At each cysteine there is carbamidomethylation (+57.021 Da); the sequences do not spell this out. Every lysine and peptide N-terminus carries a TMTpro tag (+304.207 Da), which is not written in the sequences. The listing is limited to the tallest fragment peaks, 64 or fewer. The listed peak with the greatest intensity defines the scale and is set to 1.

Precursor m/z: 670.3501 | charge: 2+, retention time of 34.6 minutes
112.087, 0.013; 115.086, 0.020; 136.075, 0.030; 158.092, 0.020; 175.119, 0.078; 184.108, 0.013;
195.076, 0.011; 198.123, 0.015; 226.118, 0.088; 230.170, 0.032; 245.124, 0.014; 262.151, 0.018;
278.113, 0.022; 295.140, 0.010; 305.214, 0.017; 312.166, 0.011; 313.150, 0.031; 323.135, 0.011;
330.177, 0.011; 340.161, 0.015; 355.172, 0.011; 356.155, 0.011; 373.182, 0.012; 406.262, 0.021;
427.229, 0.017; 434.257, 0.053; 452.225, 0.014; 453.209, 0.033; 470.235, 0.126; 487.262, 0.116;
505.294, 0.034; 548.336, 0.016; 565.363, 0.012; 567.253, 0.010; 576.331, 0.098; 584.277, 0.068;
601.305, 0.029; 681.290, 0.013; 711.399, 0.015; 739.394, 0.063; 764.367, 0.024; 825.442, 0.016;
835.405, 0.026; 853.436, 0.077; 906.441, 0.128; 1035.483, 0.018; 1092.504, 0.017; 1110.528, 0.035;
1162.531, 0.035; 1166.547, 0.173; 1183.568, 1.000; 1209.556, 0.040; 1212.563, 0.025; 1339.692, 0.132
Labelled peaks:
mz,ion
112.087,imm. R-NH3
136.075,imm. Y
158.092,y1-NH3
175.119,y1
245.124,y2-NH3
262.151,y2
295.140,int(PQS-H2O)
305.214,intact tag
313.150,int(PQS)
340.161,int(NPQ)
373.182,y3-NH3
406.262,a1
434.257,b1
470.235,y4-NH3
487.262,y4
505.294,b2
548.336,a3
576.331,b3
584.277,y5-NH3
601.305,y5
711.399,a4
739.394,b4
764.367,y6
825.442,a5
835.405,y7
853.436,b5
906.441,y8
1339.692,parent
Sequence: EAAYNPQSR
Estimated confidence: confident, 99%
Monoisotopic mass: 1338.6853 Da | Precursor error: +0.3 ppm | Explained intensity: 43% | Backbone bonds with an ion: 7 of 8 | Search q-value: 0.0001 | Residues the ladder does not order: P6-Q7

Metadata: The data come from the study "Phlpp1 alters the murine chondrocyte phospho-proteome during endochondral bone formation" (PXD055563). Sample from Mus musculus. Sample conditions: material: chondrocytes; extract: total protein (unenriched); fraction: 04. Protease: trypsin. The mass spectrometer was Orbitrap Fusion Lumos.